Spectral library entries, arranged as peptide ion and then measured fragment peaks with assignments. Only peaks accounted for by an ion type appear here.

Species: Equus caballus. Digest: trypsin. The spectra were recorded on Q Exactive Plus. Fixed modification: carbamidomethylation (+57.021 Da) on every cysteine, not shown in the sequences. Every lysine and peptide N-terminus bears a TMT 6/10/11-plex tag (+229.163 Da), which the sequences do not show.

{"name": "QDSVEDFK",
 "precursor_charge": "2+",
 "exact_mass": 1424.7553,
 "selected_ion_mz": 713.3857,
 "data": [[101.071, 4, "Imm-Q"], [102.055, 3, "Imm-E"], [120.081, 4, "Imm-F"], [230.170, 100, "intact tag"], [330.233, 5, "a1"], [358.228, 13, "b1"], [376.276, 15, "y1"], [473.253, 12, "b2"], [523.343, 16, "y2"], [560.283, 4, "b3"], [704.373, 5, "precursor-H2O++"], [788.388, 3, "b5"], [903.423, 13, "b6"], [953.498, 5, "y6"], [1068.531, 6, "y7"]]}
Assignment confidence: 0.99

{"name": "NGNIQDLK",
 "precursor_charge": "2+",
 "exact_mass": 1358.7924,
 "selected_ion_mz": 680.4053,
 "data": [[101.071, 3, "Imm-Q"], [230.170, 100, "intact tag"], [344.214, 9, "b1"], [376.275, 33, "y1"], [489.359, 22, "y2"], [515.277, 12, "b3"], [600.365, 5, "a4"], [604.386, 5, "y3"], [628.357, 6, "b4"], [671.890, 13, "precursor-NH3++"], [732.446, 6, "y4"], [756.422, 4, "b5"], [871.446, 20, "b6"], [984.531, 4, "b7"], [1016.586, 5, "y7"]]}
Assignment confidence: 0.99